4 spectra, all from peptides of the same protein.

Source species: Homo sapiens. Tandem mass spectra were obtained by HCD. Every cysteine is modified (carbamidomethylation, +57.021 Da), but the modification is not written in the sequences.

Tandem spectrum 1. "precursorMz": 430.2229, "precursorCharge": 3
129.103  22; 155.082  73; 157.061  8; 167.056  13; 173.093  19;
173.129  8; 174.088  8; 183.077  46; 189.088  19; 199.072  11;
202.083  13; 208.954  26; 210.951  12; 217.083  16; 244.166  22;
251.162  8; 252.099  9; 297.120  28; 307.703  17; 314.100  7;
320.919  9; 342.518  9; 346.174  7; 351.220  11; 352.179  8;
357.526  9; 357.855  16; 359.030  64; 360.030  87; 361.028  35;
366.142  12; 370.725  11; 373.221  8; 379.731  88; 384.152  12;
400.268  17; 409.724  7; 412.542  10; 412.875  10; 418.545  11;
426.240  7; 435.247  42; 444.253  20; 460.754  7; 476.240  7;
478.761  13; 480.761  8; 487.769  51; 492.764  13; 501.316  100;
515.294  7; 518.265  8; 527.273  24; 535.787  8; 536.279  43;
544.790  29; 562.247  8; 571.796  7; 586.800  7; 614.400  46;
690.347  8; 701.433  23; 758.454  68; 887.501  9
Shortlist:
  EANSEGSLTRPK | very strong
Annotated peaks:
129.103  22 y1-H2O; 155.082  73 unknown; 157.061  8 unknown; 167.056  13 unknown; 173.093  19 a2;
173.129  8 unknown; 174.088  8 internal NS-CO; 183.077  46 b2-H2O; 189.088  19 internal SE-CO; 199.072  11 internal SE-H2O;
202.083  13 internal NS; 208.954  26 unknown; 210.951  12 unknown; 217.083  16 internal SE; 244.166  22 y2;
251.162  8 y4^2; 252.099  9 unknown; 297.120  28 b3-H2O; 307.703  17 y5^2; 314.100  7 unknown;
320.919  9 unknown; 342.518  9 unknown; 346.174  7 unknown; 351.220  11 y6^2; 352.179  8 unknown;
357.526  9 unknown; 357.855  16 unknown; 359.030  64 unknown; 360.030  87 unknown; 361.028  35 unknown;
366.142  12 unknown; 370.725  11 y7-H2O^2; 373.221  8 unknown; 379.731  88 y7^2; 384.152  12 b4-H2O;
400.268  17 y3; 409.724  7 unknown; 412.542  10 unknown; 412.875  10 unknown; 418.545  11 unknown;
426.240  7 unknown; 435.247  42 y8-H2O^2; 444.253  20 y8^2; 460.754  7 unknown; 476.240  7 unknown;
478.761  13 y9-H2O^2; 480.761  8 unknown; 487.769  51 y9^2; 492.764  13 unknown; 501.316  100 y4;
515.294  7 unknown; 518.265  8 unknown; 527.273  24 unknown; 535.787  8 y10-H2O^2; 536.279  43 y10-NH3^2;
544.790  29 y10^2; 562.247  8 unknown; 571.796  7 y11-NH3^2; 586.800  7 unknown; 614.400  46 y5;
690.347  8 unknown; 701.433  23 y6; 758.454  68 y7; 887.501  9 y8

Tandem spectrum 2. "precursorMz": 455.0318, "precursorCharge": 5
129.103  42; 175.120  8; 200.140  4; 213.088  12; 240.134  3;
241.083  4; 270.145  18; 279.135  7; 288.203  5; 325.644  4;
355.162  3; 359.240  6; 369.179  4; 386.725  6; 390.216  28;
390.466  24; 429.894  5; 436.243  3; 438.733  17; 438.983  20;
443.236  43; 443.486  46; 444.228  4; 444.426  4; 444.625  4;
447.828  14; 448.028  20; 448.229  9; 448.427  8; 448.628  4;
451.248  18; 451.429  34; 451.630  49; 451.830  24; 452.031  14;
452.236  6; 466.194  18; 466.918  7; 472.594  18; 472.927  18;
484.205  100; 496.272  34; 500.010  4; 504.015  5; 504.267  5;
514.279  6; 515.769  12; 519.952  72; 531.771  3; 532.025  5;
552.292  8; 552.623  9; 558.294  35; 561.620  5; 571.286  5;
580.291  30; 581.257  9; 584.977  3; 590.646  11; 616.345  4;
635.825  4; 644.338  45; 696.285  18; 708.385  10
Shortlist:
  EEKDPDAAKKEEERQEALR | very strong
Annotated peaks:
129.103  42 unknown; 175.120  8 y1; 200.140  4 internal AK; 213.088  12 internal DP; 240.134  3 unknown;
241.083  4 b2-H2O; 270.145  18 unknown; 279.135  7 unknown; 288.203  5 y2; 325.644  4 unknown;
355.162  3 internal PDAA; 359.240  6 y3; 369.179  4 b3-H2O; 386.725  6 y6^2; 390.216  28 unknown;
390.466  24 unknown; 429.894  5 y10^3; 436.243  3 unknown; 438.733  17 unknown; 438.983  20 unknown;
443.236  43 unknown; 443.486  46 unknown; 444.228  4 unknown; 444.426  4 unknown; 444.625  4 unknown;
447.828  14 unknown; 448.028  20 unknown; 448.229  9 unknown; 448.427  8 unknown; 448.628  4 unknown;
451.248  18 y7^2; 451.429  34 prec-H2O^5; 451.630  49 prec-NH3^5; 451.830  24 prec-NH3^5+i; 452.031  14 prec-NH3^5+2i;
452.236  6 unknown; 466.194  18 unknown; 466.918  7 unknown; 472.594  18 y11^3; 472.927  18 y11^3+i;
484.205  100 b4-H2O; 496.272  34 y12^3; 500.010  4 unknown; 504.015  5 unknown; 504.267  5 unknown;
514.279  6 unknown; 515.769  12 y8^2; 519.952  72 y13^3; 531.771  3 unknown; 532.025  5 unknown;
552.292  8 unknown; 552.623  9 unknown; 558.294  35 y14^3; 561.620  5 unknown; 571.286  5 y9-H2O^2;
580.291  30 y9^2; 581.257  9 b5-H2O; 584.977  3 unknown; 590.646  11 y15^3; 616.345  4 y5;
635.825  4 y10-NH3^2; 644.338  45 y10^2; 696.285  18 b6-H2O; 708.385  10 y11^2

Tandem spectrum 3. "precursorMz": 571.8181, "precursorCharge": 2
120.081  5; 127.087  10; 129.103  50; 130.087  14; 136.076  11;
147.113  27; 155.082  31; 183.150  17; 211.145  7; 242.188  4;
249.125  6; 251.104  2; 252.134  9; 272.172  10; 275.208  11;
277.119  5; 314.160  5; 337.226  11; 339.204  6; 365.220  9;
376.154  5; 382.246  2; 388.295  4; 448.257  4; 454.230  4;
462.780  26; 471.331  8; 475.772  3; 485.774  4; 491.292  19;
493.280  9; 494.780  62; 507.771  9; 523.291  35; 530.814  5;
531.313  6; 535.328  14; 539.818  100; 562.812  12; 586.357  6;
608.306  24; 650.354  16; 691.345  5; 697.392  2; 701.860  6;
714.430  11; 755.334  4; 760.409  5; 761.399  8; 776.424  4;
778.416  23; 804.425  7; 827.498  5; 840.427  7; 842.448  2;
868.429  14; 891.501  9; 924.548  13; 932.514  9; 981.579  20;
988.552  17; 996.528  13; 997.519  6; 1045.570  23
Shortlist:
  PGPLQDM[Oxidation]LKK | very strong
Annotated peaks:
120.081  5 unknown; 127.087  10 a2; 129.103  50 y1-H2O; 130.087  14 y1-NH3; 136.076  11 unknown;
147.113  27 y1; 155.082  31 b2; 183.150  17 internal PL-CO; 211.145  7 internal PL; 242.188  4 internal LK;
249.125  6 unknown; 251.104  2 unknown; 252.134  9 b3; 272.172  10 unknown; 275.208  11 y2;
277.119  5 unknown; 314.160  5 unknown; 337.226  11 a4; 339.204  6 internal PLQ; 365.220  9 b4;
376.154  5 internal DM[Oxidation]L; 382.246  2 unknown; 388.295  4 y3; 448.257  4 unknown; 454.230  4 internal PLQD;
462.780  26 y8-CH4SO^2; 471.331  8 y4-CH4SO; 475.772  3 unknown; 485.774  4 y8-H2O^2; 491.292  19 y9-CH4SO^2;
493.280  9 b5; 494.780  62 y8^2; 507.771  9 unknown; 523.291  35 y9^2; 530.814  5 unknown;
531.313  6 unknown; 535.328  14 y4; 539.818  100 prec-CH4SO^2; 562.812  12 prec-H2O^2; 586.357  6 y5-CH4SO;
608.306  24 b6; 650.354  16 y5; 691.345  5 b7-CH4SO; 697.392  2 unknown; 701.860  6 unknown;
714.430  11 unknown; 755.334  4 b7; 760.409  5 y6-H2O; 761.399  8 y6-NH3; 776.424  4 unknown;
778.416  23 y6; 804.425  7 b8-CH4SO; 827.498  5 y7-CH4SO; 840.427  7 a8; 842.448  2 unknown;
868.429  14 b8; 891.501  9 y7; 924.548  13 y8-CH4SO; 932.514  9 unknown; 981.579  20 y9-CH4SO;
988.552  17 y8; 996.528  13 b9; 997.519  6 unknown; 1045.570  23 y9

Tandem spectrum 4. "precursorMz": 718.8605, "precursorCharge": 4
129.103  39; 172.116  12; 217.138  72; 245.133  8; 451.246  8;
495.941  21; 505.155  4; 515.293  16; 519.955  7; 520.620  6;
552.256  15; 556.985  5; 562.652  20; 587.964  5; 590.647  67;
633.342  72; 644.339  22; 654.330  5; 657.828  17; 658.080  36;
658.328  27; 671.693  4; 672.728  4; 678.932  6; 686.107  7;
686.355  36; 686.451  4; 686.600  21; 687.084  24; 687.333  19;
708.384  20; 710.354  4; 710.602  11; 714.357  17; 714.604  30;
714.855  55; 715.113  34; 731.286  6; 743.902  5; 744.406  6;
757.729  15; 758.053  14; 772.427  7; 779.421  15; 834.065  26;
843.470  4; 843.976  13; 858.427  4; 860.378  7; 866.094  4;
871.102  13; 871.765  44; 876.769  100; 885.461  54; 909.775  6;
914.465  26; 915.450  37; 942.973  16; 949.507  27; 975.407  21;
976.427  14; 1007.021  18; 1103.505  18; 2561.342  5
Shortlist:
  KMLGGDEEKDPDAAKKEEERQEALR | very strong
Annotated peaks:
129.103  39 unknown; 172.116  12 unknown; 217.138  72 unknown; 245.133  8 unknown; 451.246  8 y7^2;
495.941  21 unknown; 505.155  4 unknown; 515.293  16 unknown; 519.955  7 y13^3; 520.620  6 unknown;
552.256  15 b10^2; 556.985  5 unknown; 562.652  20 unknown; 587.964  5 unknown; 590.647  67 y15^3;
633.342  72 unknown; 644.339  22 y10^2; 654.330  5 unknown; 657.828  17 unknown; 658.080  36 unknown;
658.328  27 unknown; 671.693  4 unknown; 672.728  4 unknown; 678.932  6 unknown; 686.107  7 unknown;
686.355  36 unknown; 686.451  4 unknown; 686.600  21 unknown; 687.084  24 unknown; 687.333  19 unknown;
708.384  20 y11^2; 710.354  4 unknown; 710.602  11 unknown; 714.357  17 prec-H2O^4; 714.604  30 prec-NH3^4;
714.855  55 prec-NH3^4+i; 715.113  34 prec-NH3^4+2i; 731.286  6 unknown; 743.902  5 y12^2; 744.406  6 y12^2+i;
757.729  15 unknown; 758.053  14 unknown; 772.427  7 unknown; 779.421  15 y13^2; 834.065  26 y22^3;
843.470  4 unknown; 843.976  13 unknown; 858.427  4 unknown; 860.378  7 b8; 866.094  4 unknown;
871.102  13 unknown; 871.765  44 y23^3; 876.769  100 unknown; 885.461  54 y15^2; 909.775  6 unknown;
914.465  26 unknown; 915.450  37 y24^3; 942.973  16 y16^2; 949.507  27 unknown; 975.407  21 unknown;
976.427  14 unknown; 1007.021  18 y17^2; 1103.505  18 b10; 2561.342  5 unknown

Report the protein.
Complexin-1 (CPLX1, O14810).

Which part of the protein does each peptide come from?
KMLGGDEEKDPDAAKKEEERQEALR (18-42), EEKDPDAAKKEEERQEALR (24-42), EANSEGSLTRPK (87-98), PGPLQDMLKK (125-134).

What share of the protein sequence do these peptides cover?
The sequence coverage is 47 of 134 residues, equal to 35%.